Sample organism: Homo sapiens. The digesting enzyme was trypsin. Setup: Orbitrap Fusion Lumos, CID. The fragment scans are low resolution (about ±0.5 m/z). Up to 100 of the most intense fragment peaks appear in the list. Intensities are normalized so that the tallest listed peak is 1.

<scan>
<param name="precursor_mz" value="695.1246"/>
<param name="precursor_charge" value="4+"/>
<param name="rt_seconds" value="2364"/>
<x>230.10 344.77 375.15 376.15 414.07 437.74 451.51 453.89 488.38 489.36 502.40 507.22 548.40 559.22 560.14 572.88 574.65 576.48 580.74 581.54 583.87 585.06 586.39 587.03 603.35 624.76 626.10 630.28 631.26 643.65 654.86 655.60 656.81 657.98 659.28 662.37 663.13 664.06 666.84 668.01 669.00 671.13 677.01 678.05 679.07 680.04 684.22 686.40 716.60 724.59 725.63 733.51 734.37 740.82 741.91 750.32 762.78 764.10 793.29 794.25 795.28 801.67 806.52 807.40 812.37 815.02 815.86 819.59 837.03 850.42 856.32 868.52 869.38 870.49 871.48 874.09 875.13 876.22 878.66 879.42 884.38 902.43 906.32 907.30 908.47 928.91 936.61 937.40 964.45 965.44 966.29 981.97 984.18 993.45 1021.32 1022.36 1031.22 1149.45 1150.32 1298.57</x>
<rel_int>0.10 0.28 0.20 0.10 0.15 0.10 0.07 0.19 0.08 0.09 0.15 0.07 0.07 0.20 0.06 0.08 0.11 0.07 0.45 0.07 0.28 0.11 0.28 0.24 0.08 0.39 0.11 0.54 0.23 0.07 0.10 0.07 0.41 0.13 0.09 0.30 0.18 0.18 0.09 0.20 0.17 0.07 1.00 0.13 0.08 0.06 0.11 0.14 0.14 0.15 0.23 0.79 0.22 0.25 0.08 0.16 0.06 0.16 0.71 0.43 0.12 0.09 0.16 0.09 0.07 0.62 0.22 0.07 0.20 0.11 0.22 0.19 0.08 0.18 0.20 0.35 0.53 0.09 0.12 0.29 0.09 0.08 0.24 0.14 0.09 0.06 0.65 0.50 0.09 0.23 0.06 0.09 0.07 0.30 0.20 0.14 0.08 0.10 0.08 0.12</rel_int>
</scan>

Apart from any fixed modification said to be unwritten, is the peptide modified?
Yes, this peptide carries a TMT 6/10/11-plex tag on the N-terminus and a TMT 6/10/11-plex tag on K16.

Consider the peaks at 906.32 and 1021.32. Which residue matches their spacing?
The residue mass of aspartate (D) is 115.03, which matches the gap of 115.00.

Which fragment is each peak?
344.77 [y3²⁺], 874.09 [y5], 437.74 [y5²⁺], 583.87 [y7²⁺], 677.01 [y8²⁺], 733.51 [y9²⁺], 489.36 [y9³⁺], 815.02 [y10²⁺], 586.39 [y11³⁺], 936.61 [y12²⁺], 624.76 [y12³⁺], 662.37 [y13³⁺], 812.37 [y17³⁺], 559.22 [b3], 630.28 [b4], 793.29 [b5], 906.32 [b6], 1021.32 [b7], 1149.45 [b8], 656.81 [b9²⁺], 993.45 [a7 or y13²⁺], 560.14 [b3 13C], 631.26 [b4 13C], 794.25 [b5 13C], 907.30 [b6 13C], 1022.36 [b7 13C], 1150.32 [b8 13C]

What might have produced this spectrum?
1. (+229.16)-ITDAYLDQYLWYEADK(+229.16)RR [99%]

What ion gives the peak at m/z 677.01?
m/z 677.01 is y8²⁺: the last 8 residues (WYEADKRR), charge 2+.

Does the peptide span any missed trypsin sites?
Number missed: 2, directly after K16 and R17.